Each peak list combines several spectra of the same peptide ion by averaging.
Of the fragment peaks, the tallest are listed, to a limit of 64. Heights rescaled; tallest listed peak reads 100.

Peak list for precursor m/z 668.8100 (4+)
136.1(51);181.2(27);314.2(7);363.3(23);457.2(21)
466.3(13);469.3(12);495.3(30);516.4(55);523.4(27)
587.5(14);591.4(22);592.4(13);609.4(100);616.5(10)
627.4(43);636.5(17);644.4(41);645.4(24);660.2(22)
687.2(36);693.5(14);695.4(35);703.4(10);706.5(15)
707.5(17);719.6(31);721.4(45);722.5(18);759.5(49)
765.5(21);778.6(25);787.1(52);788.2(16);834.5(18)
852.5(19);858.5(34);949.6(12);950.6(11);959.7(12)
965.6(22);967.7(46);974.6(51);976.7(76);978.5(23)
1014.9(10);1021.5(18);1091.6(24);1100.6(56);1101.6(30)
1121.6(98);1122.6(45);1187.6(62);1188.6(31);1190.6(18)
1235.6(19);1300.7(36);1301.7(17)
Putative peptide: HAGVENLEDNGVHLSPDEDQNASPK (prob. 90%)
Calculated mass: 2671.2110 Da
Cleavages seen: 9 of 24
Matched peaks: 516.4 -> y5, 644.4 -> y6, 759.5 -> y7, 1100.6 -> y10, 1187.6 -> y11, 1300.7 -> y12, 719.6 -> y13 2+, 976.7 -> y18 2+, 721.4 -> b7, 965.6 -> b9, 1235.6 -> b12, 687.2 -> b13 2+, 787.1 -> b15 2+, 1014.9 -> b19 2+, 314.2 -> y3-NH3, 627.4 -> y6-NH3, 591.4 -> b6-NH3, 703.4 -> b7-H2O, 609.4 -> b12-H2O 2+, 181.2 -> a2, 466.3 -> a5, 693.5 -> a7, 722.5 -> b7 M+1, 1101.6 -> y10 M+1, 1188.6 -> y11 M+1, 1301.7 -> y12 M+1

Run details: Taxonomy: Zea mays. The fragmentation method was HCD. Fragments were measured at unit resolution, so match them within 0.5 m/z.